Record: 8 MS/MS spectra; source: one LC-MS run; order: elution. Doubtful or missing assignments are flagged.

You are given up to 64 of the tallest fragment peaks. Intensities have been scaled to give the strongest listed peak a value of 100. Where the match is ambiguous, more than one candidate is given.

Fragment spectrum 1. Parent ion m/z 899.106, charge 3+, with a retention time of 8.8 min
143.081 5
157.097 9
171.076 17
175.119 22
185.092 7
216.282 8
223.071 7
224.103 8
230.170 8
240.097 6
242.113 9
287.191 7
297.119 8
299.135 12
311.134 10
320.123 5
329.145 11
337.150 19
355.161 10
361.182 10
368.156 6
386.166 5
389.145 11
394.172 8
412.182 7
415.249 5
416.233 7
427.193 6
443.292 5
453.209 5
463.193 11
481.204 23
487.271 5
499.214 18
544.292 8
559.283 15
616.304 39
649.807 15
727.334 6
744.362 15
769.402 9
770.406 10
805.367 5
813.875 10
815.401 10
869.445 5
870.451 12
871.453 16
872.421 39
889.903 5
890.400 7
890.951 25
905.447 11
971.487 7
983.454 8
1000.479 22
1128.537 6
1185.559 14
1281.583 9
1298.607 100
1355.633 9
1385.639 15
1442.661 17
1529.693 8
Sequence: (tmt)-GPVEETEVTHQHTDGHVHYHR selected as M+1 (45%); or something else (55%)
Interpreted peaks:
175.119 y1
905.447 y7
287.191 b1
971.487 b7
983.454 b16-H2O²⁺
230.170 intact tag

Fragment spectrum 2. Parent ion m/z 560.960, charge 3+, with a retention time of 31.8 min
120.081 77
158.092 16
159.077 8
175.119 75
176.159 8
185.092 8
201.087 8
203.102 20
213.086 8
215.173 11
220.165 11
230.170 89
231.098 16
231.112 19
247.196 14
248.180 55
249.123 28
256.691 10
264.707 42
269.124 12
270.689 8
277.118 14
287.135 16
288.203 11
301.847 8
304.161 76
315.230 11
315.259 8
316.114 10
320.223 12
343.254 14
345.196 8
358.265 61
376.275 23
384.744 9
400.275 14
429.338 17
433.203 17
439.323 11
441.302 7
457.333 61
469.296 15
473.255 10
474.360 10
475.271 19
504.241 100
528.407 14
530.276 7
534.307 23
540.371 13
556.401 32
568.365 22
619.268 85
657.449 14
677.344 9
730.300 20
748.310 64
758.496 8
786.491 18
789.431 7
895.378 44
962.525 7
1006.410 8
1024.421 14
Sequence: (tmt)-KVVTEFEDAEER (60%); or K(tmt)VVTEFEDAEER (40%)
The fragments leave the site open.
Interpreted peaks (first sequence):
175.119 y1
304.161 y2
433.203 y3
504.241 y4
619.268 y5
748.310 y6
895.378 y7
1024.421 y8
358.265 b1
457.333 b2
556.401 b3
657.449 b4
786.491 b5
158.092 y1-NH3
287.135 y2-NH3
730.300 y6-H2O
1006.410 y8-H2O
439.323 b2-H2O
220.165 b2-H2O²⁺
320.223 b4-H2O²⁺
384.744 b5-H2O²⁺
429.338 a2
528.407 a3
758.496 a5
201.087 AE internal
203.102 TE-CO internal
213.086 TE-H2O internal
231.098 TE internal
249.123 EF-CO internal
277.118 EF internal
316.114 EDA internal
120.081 imm(F)
230.170 intact tag

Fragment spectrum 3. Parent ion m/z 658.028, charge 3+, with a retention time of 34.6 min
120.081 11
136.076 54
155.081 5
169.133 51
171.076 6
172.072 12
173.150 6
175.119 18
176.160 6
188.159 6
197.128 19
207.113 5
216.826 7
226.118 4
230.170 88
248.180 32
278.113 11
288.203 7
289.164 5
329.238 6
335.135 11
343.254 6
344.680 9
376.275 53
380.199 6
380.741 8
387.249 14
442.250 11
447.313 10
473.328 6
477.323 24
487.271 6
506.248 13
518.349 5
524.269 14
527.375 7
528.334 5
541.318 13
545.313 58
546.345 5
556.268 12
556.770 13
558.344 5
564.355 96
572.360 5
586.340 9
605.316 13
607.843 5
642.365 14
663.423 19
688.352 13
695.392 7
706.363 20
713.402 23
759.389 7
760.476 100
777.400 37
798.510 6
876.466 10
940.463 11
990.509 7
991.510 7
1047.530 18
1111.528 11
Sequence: (tmt)-M(ox)EVTAYNGVPVSTK(tmt) selected as M+2 (99%)
Modified residues: a TMT 6/10/11-plex tag on the N-terminus, oxidation on M1 and a TMT 6/10/11-plex tag on K14; Residues whose order the peaks leave open: M1-E2, N7-G8
Interpreted peaks:
376.275 y1
477.323 y2
564.355 y3
663.423 y4
760.476 y5
380.741 y5²⁺
506.248 b2
605.316 b3
706.363 b4
777.400 b5
940.463 b6
1111.528 b8
546.345 y3-H2O
442.250 b2-CH4SO
541.318 b3-CH4SO
642.365 b4-CH4SO
688.352 b4-H2O
713.402 b5-CH4SO
759.389 b5-H2O
876.466 b6-CH4SO
990.509 b7-CH4SO
1047.530 b8-CH4SO
169.133 VP-CO internal
172.072 NG internal
197.128 VP internal
278.113 YN internal
335.135 YNG internal
136.076 imm(Y)
230.170 intact tag
991.510 b7-CH4SO+i

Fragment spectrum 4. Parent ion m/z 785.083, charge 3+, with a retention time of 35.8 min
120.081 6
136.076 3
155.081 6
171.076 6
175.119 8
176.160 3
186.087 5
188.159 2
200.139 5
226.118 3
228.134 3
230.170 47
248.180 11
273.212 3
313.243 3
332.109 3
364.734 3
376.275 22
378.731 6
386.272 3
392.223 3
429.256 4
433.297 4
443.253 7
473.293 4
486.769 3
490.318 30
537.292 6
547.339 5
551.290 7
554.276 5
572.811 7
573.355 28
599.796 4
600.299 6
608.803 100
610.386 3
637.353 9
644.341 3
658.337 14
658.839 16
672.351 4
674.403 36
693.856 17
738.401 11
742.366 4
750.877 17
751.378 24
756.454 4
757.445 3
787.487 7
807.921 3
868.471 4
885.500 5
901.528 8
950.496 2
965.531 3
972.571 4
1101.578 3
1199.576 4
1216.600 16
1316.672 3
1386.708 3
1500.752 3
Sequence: (tmt)-RQIEESEDVANLTM(ox)NK(tmt) selected as M+2 (99%)
Modified residues: a TMT 6/10/11-plex tag on the N-terminus, oxidation on M14 and a TMT 6/10/11-plex tag on K16; Residues whose order the peaks leave open: Q2-E4
Interpreted peaks:
376.275 y1
490.318 y2
637.353 y3
738.401 y4
965.531 y6
386.272 b1
756.454 b4
378.731 b4²⁺
885.500 b5
443.253 b5²⁺
486.769 b6²⁺
1101.578 b7
551.290 b7²⁺
1216.600 b8
608.803 b8²⁺
658.337 b9²⁺
1386.708 b10
693.856 b10²⁺
1500.752 b11
750.877 b11²⁺
473.293 y2-NH3
573.355 y3-CH4SO
674.403 y4-CH4SO
787.487 y5-CH4SO
901.528 y6-CH4SO
972.571 y7-CH4SO
610.386 b3-NH3
868.471 b5-NH3
1199.576 b8-NH3
599.796 b8-H2O²⁺
742.366 b11-NH3²⁺
186.087 AN internal
200.139 NL-CO internal
228.134 NL internal
332.109 SED internal
230.170 intact tag
600.299 b8-H2O²⁺+i
658.839 b9²⁺+i
751.378 b11²⁺+i

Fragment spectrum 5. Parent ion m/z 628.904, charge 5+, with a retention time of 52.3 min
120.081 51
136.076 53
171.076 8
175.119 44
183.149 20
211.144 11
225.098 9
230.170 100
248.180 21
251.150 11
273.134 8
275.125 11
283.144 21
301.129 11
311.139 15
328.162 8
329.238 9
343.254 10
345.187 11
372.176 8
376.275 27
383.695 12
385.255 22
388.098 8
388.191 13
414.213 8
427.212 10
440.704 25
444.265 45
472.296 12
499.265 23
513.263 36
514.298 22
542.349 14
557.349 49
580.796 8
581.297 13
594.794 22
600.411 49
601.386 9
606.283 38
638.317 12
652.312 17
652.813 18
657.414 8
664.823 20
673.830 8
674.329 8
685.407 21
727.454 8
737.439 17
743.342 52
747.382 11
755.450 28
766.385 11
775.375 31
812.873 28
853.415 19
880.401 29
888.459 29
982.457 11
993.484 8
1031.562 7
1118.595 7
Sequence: (tmt)-YGMGHLHYASYDPIFYIHHSQTDR selected as M+3 (99%)
Modified residues: a TMT 6/10/11-plex tag on the N-terminus; Residues whose order the peaks leave open: Y1-M3, A9-S10, Y11-D12, P13-I14, F15-Y16, S20-D23
Interpreted peaks:
175.119 y1
606.283 y5
743.342 y6
372.176 y6²⁺
880.401 y7
440.704 y7²⁺
993.484 y8
652.312 y10²⁺
581.297 b3
638.317 b4
775.375 b5
388.191 b5²⁺
888.459 b6
513.263 b7²⁺
594.794 b8²⁺
673.830 b10²⁺
812.873 b12²⁺
664.823 b10-H2O²⁺
747.382 a5
183.149 PI-CO internal
211.144 PI internal
225.098 HS internal
251.150 HL internal
273.134 HY-CO internal
275.125 HH internal
283.144 FY-CO internal
301.129 HY internal
311.139 FY internal
414.213 LHY internal
120.081 imm(F)
136.076 imm(Y)
230.170 intact tag
652.813 y10²⁺+i
674.329 b10²⁺+i

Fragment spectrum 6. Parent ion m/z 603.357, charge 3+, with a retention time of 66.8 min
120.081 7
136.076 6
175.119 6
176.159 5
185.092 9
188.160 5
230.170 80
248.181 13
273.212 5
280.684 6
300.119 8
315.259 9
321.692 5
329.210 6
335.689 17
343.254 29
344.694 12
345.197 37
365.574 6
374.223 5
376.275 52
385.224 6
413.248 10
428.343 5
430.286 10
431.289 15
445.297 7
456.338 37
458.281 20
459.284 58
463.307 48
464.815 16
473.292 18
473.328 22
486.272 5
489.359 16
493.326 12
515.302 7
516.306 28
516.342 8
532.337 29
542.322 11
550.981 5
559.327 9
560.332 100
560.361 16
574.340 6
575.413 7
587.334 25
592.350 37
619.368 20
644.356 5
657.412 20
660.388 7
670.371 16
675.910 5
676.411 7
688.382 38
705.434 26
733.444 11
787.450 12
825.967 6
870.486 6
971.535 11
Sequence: (tmt)-SGVNTVTTLIESK(tmt) selected as M+1 (99%)
Modified residues: a TMT 6/10/11-plex tag on the N-terminus and a TMT 6/10/11-plex tag on K13; Residues whose order the peaks leave open: S1-G2, T7-L9
Interpreted peaks:
376.275 y1
463.307 y2
592.350 y3
705.434 y4
374.223 b2
473.292 b3
587.334 b4
688.382 b5
787.450 b6
574.340 y3-H2O
670.371 b5-H2O
870.486 b7-H2O
971.535 b8-H2O
445.297 a3
660.388 a5
230.170 intact tag

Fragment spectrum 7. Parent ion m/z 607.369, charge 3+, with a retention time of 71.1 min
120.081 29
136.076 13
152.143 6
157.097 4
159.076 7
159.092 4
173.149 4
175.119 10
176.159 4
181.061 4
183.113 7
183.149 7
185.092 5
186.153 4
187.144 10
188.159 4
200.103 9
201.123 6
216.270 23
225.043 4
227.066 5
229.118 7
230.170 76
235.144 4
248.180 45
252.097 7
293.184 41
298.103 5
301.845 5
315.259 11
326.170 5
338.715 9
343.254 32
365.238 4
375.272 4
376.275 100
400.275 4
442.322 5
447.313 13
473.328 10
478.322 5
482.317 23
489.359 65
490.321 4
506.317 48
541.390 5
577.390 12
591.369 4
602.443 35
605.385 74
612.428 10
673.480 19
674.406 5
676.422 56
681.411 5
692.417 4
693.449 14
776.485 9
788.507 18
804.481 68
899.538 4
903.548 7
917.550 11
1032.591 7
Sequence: (tmt)-LYVAQVEN(deam)ALLK(tmt) (90%)
Modified residues: a TMT 6/10/11-plex tag on the N-terminus, deamidation on N8 and a TMT 6/10/11-plex tag on K12; Residues whose order the peaks leave open: none
Interpreted peaks:
376.275 y1
489.359 y2
602.443 y3
673.480 y4
788.507 y5
917.550 y6
343.254 b1
506.317 b2
605.385 b3
676.422 b4
804.481 b5
903.548 b6
1032.591 b7
899.538 y6-H2O
315.259 a1
478.322 a2
577.390 a3
776.485 a5
200.103 AQ internal
201.123 VE-CO internal
229.118 VE internal
136.076 imm(Y)
230.170 intact tag

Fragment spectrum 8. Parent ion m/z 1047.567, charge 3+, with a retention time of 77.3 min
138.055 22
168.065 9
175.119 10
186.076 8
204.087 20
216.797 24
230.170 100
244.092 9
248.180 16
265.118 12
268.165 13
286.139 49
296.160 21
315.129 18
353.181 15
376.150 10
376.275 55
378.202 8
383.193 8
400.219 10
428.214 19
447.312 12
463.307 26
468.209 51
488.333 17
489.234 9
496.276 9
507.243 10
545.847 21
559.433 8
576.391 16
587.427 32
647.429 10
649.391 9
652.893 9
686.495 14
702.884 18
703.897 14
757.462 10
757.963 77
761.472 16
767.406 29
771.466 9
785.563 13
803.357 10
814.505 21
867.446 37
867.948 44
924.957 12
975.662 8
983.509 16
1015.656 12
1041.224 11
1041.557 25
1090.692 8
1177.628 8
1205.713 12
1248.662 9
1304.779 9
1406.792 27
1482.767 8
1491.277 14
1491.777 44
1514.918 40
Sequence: (tmt)-K(tmt)VVTEFEDAEERAESAENALSK(tmt) selected as M+1 (99%)
Modified residues: a TMT 6/10/11-plex tag on the N-terminus, a TMT 6/10/11-plex tag on K1 and a TMT 6/10/11-plex tag on K22; Residues whose order the peaks leave open: T4-E5, F6-E7, A9-E10, E14-E17
Interpreted peaks:
376.275 y1
463.307 y2
576.391 y3
647.429 y4
761.472 y5
1177.628 y9
1248.662 y10
702.884 y11²⁺
767.406 y12²⁺
867.446 y14²⁺
924.957 y15²⁺
587.427 b1
686.495 b2
785.563 b3
1015.656 b5
1406.792 b8
703.897 b8²⁺
559.433 a1
1041.224 prec-H2O³⁺
1041.557 prec-NH3³⁺
315.129 AEN internal
428.214 ENAL internal
230.170 intact tag
867.948 y14²⁺+i

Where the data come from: Source species: Haliotis discus hannai. Experimental condition: run type: fraction series; material: cerebral ganglion; time of day: 00:00 (group D) and 12:00 (group L) mixed in TMT set. Proteolysis was carried out with trypsin. Tandem mass spectra were obtained on LTQ FT by means of HCD fragmentation.